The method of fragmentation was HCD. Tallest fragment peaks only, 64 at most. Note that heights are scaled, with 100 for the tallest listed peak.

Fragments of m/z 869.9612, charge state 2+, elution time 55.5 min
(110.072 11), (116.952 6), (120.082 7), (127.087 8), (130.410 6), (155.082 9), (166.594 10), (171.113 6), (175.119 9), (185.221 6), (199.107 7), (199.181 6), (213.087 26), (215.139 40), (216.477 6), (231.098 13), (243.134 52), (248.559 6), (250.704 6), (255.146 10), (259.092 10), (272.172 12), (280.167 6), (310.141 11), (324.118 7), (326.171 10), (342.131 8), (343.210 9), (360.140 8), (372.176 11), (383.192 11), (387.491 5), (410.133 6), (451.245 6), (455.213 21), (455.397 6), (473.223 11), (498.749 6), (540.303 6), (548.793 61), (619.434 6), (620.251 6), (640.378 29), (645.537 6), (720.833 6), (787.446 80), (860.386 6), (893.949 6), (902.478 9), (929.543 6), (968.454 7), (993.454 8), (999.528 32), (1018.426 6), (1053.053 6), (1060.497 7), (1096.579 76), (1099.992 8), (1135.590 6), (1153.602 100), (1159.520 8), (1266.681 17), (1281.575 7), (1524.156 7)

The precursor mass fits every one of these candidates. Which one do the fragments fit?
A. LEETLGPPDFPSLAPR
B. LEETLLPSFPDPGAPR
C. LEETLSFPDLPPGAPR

Choice A (LEETLGPPDFPSLAPR). Ion matches (b and y): 14 for A, 8 for B and 8 for C.

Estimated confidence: secure
Fragment matches:
  1153.602 y(11)
  787.446 y(7)
  1096.579 y(10)
  548.793 y(10) 2+
  243.134 b(2)
  215.139 a(2)
  999.528 y(9)
  640.378 y(6)
  213.087 internal PD
  455.213 b(4)-H2O
  1266.681 y(12)
  231.098 internal ET
  272.172 y(2)
  372.176 b(3)
  473.223 b(4)
  310.141 internal PPD
  255.146 y(2)-NH3
  259.092 internal EE
  902.478 y(8)
  343.210 y(3)
  155.082 internal GP
  175.119 y(1)
  342.131 internal EET-H2O
  127.087 internal GP-CO
  360.140 internal EET
  120.082 imm(F)
  171.113 internal LG
  1135.590 y(11)-H2O